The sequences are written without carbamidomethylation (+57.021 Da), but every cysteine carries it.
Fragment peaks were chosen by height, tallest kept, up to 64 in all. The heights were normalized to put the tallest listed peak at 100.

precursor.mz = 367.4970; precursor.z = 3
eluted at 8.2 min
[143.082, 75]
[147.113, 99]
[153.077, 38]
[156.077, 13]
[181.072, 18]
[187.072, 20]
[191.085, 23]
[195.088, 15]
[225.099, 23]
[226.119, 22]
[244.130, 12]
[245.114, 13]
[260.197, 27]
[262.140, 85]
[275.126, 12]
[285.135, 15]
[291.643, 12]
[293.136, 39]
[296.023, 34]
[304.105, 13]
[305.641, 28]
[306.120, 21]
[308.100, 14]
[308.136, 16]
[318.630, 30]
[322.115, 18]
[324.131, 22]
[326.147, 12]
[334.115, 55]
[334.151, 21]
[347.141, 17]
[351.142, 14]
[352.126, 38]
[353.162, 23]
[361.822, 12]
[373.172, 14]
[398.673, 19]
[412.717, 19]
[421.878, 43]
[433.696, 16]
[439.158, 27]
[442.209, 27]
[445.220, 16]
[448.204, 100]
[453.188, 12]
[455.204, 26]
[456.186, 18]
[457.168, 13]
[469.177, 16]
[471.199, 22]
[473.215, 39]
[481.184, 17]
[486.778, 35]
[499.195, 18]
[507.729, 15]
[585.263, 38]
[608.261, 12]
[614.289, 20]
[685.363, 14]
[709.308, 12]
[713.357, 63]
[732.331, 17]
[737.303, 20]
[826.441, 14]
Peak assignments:
y1 147.11
y2 262.14
y4 448.20
y5 585.26
y5(2+) 293.14
y6 732.33
b1 181.07
y2-H2O 244.13
y2-NH3 245.11
y3-H2O 373.17
b3-H2O 351.14
a1 153.08
precursor-NH3(3+) 361.82
internal HGE-H2O 306.12
internal HGE 324.13
internal HGED 439.16
internal FHGE 471.20
internal STFH 473.22
Likeliest peptide: [+43.0058]-HSTFHGEDK
How sure: 65%
Observed mass: 1099.469 Da

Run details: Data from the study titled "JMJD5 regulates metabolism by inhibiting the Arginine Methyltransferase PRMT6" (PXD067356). Species listed for the study: Homo sapiens and Mus musculus. Conditions of this sample: genotype: JMJD5 wild type. Digestion of the proteins employed trypsin. The mass spectrometer used was Orbitrap Fusion Lumos, with HCD as the fragmentation method.